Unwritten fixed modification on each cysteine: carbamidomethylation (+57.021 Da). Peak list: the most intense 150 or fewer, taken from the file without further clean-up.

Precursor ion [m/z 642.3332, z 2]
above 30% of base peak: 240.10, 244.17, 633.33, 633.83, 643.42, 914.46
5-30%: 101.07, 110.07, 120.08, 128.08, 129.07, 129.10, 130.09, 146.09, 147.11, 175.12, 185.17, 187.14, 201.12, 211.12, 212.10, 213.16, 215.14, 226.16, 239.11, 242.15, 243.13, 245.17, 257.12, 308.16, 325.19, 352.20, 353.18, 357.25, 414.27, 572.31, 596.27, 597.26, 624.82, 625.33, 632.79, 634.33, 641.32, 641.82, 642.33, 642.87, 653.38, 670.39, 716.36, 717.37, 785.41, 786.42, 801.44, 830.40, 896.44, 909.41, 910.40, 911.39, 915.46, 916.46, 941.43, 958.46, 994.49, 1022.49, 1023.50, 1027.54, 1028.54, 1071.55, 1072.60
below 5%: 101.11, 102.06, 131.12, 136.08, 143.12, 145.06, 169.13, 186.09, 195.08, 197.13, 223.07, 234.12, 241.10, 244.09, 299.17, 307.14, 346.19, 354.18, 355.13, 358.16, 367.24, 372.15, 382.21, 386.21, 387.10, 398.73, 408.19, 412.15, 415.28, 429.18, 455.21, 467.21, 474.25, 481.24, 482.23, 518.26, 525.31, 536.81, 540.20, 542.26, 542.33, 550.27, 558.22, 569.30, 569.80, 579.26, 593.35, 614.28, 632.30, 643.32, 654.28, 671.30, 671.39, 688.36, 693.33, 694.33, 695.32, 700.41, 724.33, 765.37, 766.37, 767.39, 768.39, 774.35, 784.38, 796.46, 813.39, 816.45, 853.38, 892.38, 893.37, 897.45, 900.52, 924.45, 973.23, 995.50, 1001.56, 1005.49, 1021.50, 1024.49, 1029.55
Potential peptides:
#1 QQIEDQQGLPK [99%]
Monoisotopic mass: 1282.6517 Da
Mass error: +0.1 ppm
Matched intensity: 58%
Protein match: 2'-5'-oligoadenylate synthase-like protein (OASL, Q15646)
Location: 461-471
Observed mass: 1282.652 Da
Order not fixed by the main ion series: none
Explained peaks:
ion	m/z
y1	147.11
y2	244.17
y3	357.25
y4	414.27
y5	542.33
y6	670.39
y7	785.41
y8	914.46
y9	1027.54
b2	257.12
b5	614.28
y1-H2O	129.10
y1-NH3	130.09
y2-H2O	226.16
y5-NH3	525.31
y8-H2O	896.44
y10-H2O²⁺	569.30
b2-H2O	239.11
b2-NH3	240.10
b3-H2O	352.20
b3-NH3	353.18
b4-H2O	481.24
b5-H2O	596.27
b6-H2O	724.33
b8-H2O	909.41
b8-NH3	910.40
b9-H2O	1022.49
a1	101.07
precursor-H2O²⁺	633.33
precursor²⁺	642.33
int(QG)	186.09
int(IE-CO)	215.14
int(QI)	242.15
int(IE)	243.13
int(DQ)	244.09
int(QGL)	299.17
int(IED)	358.16
int(DQQ)	372.15
imm(K)	101.11
imm(E)	102.06
b2-NH3+i	241.10
y2+i	245.17
b3-NH3+i	354.18
y4+i	415.28
y10-H2O²⁺+i	569.80
precursor-H2O²⁺+i	633.83
precursor-H2O²⁺+2i	634.33
y6+i	671.39
y7+i	786.42
y8-H2O+i	897.45
y8+i	915.46
y8+2i	916.46
b9-H2O+i	1023.50
b9-H2O+2i	1024.49
y9+i	1028.54
y9+2i	1029.55

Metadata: The sample was prepared from Homo sapiens. Proteins were proteolysed with trypsin. Fragmentation: HCD.